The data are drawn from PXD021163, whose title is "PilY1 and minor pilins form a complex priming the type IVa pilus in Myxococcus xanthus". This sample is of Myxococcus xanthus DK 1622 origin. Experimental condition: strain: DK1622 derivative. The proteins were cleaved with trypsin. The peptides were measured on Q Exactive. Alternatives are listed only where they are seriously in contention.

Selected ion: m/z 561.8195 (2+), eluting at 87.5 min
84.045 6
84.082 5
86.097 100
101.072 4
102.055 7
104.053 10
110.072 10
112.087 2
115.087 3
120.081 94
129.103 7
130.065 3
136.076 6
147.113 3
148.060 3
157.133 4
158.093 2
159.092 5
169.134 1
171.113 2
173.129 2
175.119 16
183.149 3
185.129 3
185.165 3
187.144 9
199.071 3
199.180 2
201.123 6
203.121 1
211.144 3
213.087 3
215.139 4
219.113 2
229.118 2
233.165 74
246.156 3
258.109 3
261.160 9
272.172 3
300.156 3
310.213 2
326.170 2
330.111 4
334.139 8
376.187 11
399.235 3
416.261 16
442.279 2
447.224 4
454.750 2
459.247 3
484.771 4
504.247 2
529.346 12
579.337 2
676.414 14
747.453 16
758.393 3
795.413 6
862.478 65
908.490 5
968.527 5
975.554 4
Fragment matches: {"86.097": "immonium L/I", "112.087": "immonium R-NH3", "120.081": "immonium F", "157.133": "internal-LA-CO", "158.093": "y1-NH3+", "171.113": "internal-LG", "175.119": "y1+", "185.129": "internal-LA", "201.123": "internal-ID-CO", "219.113": "internal-AF", "229.118": "internal-ID", "233.165": "a2+", "246.156": "y2+", "261.160": "b2+", "300.156": "internal-IDA", "334.139": "internal-DAF", "376.187": "b3+", "399.235": "y4-NH3+", "416.261": "y4+", "447.224": "b4+", "529.346": "y5+", "676.414": "y6+", "747.453": "y7+", "862.478": "y8+", "975.554": "y9+"}
Putative peptide: FIDAFLGLAR [0.99]
Formula: C54H83N13O13
Mass error: +1.0 ppm
Explained intensity: 75%
Cleavages seen: 8 of 9
Source protein: Phosphoglucomutase/phosphomannomutase (MXAN_5717, Q1D0G8)
Residues: 560-569
Taxon: Myxococcus xanthus